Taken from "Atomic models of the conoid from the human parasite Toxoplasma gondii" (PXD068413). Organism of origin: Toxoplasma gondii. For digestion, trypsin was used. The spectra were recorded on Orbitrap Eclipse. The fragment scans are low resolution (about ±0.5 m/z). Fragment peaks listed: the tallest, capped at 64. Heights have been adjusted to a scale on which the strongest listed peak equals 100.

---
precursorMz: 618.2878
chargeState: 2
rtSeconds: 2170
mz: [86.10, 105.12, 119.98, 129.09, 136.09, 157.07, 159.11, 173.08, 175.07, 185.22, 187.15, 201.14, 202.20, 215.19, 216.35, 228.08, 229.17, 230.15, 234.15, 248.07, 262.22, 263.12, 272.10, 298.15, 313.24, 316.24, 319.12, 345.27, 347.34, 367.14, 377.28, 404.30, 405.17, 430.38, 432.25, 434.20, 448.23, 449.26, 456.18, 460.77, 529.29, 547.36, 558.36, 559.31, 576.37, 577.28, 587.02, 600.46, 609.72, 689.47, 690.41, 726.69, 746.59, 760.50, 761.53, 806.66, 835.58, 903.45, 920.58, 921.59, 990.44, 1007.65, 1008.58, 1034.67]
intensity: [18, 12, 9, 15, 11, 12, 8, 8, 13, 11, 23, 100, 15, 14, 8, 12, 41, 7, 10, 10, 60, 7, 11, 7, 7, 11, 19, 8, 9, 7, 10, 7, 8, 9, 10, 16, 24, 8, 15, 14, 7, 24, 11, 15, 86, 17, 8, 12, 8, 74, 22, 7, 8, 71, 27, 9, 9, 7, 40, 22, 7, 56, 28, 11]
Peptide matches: {"DLSC(cam)AIQADSR": "99%"}
PTMs: carbamidomethylation on C4
Monoisotopic mass: 1234.5612 Da
Mass error: -0.1 ppm
Explained intensity: 68%
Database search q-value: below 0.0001
Taxon: Toxoplasma gondii
Precursor neutral mass: 1234.561 Da
Identified fragments:
86.10	imm(L/I)
175.07	y(1)
201.14	a(2)
229.17	b(2)
262.22	y(2)
298.15	b(3)-18
316.24	b(3)
345.27	y(6)^2
377.28	y(3)
448.23	y(4)
449.26	y(4) M+1
460.77	y(8)^2
529.29	b(5)-18
547.36	b(5)
558.36	y(5)-18
559.31	y(5)-17
576.37	y(5)
577.28	y(5) M+1
689.47	y(6)
690.41	y(6) M+1
760.50	y(7)
761.53	y(7) M+1
903.45	y(8)-17
920.58	y(8)
921.59	y(8) M+1
990.44	y(9)-17
1007.65	y(9)
1008.58	y(9) M+1